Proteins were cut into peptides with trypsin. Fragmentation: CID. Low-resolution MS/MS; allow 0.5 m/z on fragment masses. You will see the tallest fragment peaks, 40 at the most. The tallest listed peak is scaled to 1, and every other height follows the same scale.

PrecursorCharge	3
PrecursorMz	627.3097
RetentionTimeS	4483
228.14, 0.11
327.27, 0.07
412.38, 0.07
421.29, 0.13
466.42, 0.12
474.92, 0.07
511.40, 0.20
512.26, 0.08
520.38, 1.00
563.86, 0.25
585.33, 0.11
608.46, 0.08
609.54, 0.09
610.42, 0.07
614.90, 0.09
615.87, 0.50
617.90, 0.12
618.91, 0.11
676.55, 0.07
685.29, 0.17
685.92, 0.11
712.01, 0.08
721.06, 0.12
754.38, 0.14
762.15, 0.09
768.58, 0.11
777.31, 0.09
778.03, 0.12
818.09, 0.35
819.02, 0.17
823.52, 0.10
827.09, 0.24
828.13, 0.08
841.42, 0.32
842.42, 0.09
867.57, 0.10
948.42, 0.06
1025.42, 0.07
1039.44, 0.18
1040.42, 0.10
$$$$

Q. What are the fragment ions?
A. 585.33 -> y4, 1039.44 -> y8, 520.38 -> y8++, 563.86 -> y9++ +S, 685.29 -> y11++ +DQ, 777.31 -> y13++ +LA, 827.09 -> y14++ +V, 228.14 -> b2 +VQ, 327.27 -> b3 +V, 754.38 -> b7, 841.42 -> b8 +S, 421.29 -> b8++, 867.57 -> b15++, 712.01 -> y12-H2O++, 768.58 -> y13-H2O++, 818.09 -> y14-H2O++, 511.40 -> b5 or y8-H2O++, 721.06 -> y12++ or b13-H2O++, 842.42 -> b8 isotope, 1040.42 -> y8 isotope

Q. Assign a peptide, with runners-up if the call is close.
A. VQVLADQSPNNEYQFK
Confidence in the match: 0.99
Other possibilities: nothing close

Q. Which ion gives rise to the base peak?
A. m/z: 520.38 | Ion: y8++ | Description: the last 8 residues (PNNEYQFK), charge 2+